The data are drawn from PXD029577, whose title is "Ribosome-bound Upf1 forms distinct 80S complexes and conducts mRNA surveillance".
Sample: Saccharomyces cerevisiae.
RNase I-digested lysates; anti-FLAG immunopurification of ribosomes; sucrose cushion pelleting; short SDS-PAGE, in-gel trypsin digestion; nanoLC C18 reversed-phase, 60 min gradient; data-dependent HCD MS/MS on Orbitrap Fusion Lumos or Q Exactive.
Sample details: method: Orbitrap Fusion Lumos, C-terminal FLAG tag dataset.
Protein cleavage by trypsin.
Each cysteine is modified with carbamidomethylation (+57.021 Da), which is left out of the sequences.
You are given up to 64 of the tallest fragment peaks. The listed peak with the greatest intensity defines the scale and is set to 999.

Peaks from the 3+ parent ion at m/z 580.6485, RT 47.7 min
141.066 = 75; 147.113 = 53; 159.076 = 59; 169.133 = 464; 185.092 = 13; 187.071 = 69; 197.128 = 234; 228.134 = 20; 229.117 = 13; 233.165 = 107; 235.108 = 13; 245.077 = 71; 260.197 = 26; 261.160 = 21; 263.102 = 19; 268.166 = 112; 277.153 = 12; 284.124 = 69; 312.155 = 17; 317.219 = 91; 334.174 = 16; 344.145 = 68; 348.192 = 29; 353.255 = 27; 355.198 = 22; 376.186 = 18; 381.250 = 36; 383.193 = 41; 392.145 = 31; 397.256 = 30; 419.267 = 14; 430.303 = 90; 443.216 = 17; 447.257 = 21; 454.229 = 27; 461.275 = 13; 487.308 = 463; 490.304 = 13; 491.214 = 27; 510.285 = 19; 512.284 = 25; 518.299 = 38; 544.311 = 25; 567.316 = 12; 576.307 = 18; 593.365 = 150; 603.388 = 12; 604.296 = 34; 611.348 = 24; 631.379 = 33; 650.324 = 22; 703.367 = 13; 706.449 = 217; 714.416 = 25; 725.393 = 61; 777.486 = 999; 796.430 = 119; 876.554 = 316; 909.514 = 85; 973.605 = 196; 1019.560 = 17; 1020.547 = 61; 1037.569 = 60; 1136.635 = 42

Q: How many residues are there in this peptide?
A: Peptide length = 15 residues.

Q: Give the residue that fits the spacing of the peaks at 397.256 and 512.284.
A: With a residue mass of 115.027, aspartate (D) matches the gap of 115.028.

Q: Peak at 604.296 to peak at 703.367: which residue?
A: The residue mass of valine (V) is 99.068, which matches the gap of 99.071.

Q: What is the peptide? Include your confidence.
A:
* LFDEVVQLANVDHLK - 99%

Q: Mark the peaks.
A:
  147.113 y(1)
  233.165 a(2)
  260.197 y(2)
  261.160 b(2)
  348.192 a(3)
  376.186 b(3)
  397.256 y(3)
  510.285 y(9)-H2O 2+
  512.284 y(4)
  604.296 b(5)
  611.348 y(5)
  703.367 b(6)
  725.393 y(6)
  796.430 y(7)
  909.514 y(8)
  1019.560 y(9)-H2O
  1020.547 y(9)-NH3
  1037.569 y(9)
  1136.635 y(10)

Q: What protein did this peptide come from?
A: Cullin-8 (RTT101, P47050), residues 396 to 410.